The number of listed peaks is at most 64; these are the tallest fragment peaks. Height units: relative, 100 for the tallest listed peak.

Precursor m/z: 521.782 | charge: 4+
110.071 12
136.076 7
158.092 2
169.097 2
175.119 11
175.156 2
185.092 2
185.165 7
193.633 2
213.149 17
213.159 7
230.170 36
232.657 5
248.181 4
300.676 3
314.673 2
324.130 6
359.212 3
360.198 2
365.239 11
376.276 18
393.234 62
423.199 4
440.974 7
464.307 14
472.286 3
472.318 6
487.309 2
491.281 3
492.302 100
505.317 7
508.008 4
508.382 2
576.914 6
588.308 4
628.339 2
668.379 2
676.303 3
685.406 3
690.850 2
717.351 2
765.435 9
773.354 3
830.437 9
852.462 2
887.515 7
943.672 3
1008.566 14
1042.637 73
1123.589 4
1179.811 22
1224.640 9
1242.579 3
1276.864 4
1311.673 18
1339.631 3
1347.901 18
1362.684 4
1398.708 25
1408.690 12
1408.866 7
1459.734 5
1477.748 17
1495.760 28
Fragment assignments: 136.076 -> immonium Y, 185.092 -> int PS, 230.170 -> cleaved tag, 365.239 -> a1, 376.276 -> y1, 393.234 -> b1, 464.307 -> a2, 487.309 -> y2-H2O, 492.302 -> b2, 505.317 -> y2, 668.379 -> y3, 690.850 -> y10-H2O^2, 765.435 -> y4, 852.462 -> y5, 1008.566 -> y6, 1123.589 -> y7, 1224.640 -> y8, 1311.673 -> y9, 1398.708 -> y10, 1477.748 -> y11-H2O, 1495.760 -> y11
Likeliest peptide: [TMT6plex]-YVPPSSTDRSPYEK[TMT6plex]
Conf.: 0.99
PTMs: a TMT 6/10/11-plex tag on the N-terminus and a TMT 6/10/11-plex tag on K14; Explained intensity: 56%; Cleavages seen: 13 of 13; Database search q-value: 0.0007; Organism: Homo sapiens; Neutral mass: 2083.099 Da; Residues whose order the peaks leave open: none

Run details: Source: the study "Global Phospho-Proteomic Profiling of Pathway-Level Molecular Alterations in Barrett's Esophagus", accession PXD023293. This one is from Homo sapiens. Recorded for this sample: material: esophageal biopsy; multiplexed: Barrett's esophagus, paired adjacent normal and non-Barrett's control biopsies. Proteolysis was carried out with trypsin. MS instrument: Q Exactive HF-X. Fragment peaks have been charge-reduced to 1+ wherever their charge could be determined.